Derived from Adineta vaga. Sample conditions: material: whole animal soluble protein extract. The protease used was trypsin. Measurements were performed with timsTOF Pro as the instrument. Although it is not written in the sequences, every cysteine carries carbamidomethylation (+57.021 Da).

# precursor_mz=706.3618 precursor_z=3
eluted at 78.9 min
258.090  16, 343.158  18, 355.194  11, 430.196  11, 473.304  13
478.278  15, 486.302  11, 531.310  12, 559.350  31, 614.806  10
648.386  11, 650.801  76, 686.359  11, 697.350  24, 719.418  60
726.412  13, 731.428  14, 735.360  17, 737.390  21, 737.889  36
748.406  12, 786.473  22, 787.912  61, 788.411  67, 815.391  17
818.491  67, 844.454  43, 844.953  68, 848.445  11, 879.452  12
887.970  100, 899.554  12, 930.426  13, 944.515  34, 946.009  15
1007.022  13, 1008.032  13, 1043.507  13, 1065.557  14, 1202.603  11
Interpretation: NDLSITGTLHSVDQYLNVK 90%
Mods: none
Theoretical neutral mass: 2116.0800 Da
Error: -7.8 ppm
Intensity explained: 49%
Backbone bonds with an ion: 9 of 18
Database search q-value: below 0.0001
Measured neutral mass: 2116.064 Da
Interpreted peaks: 473.30 is y4 | 879.45 is y7 | 1065.56 is y9 | 1202.60 is y10 | 737.39 is y13++ | 787.91 is y14++ | 844.45 is y15++ | 887.97 is y16++ | 944.52 is y17++ | 343.16 is b3 | 430.20 is b4 | 737.89 is y13++ 13C | 788.41 is y14++ 13C | 844.95 is y15++ 13C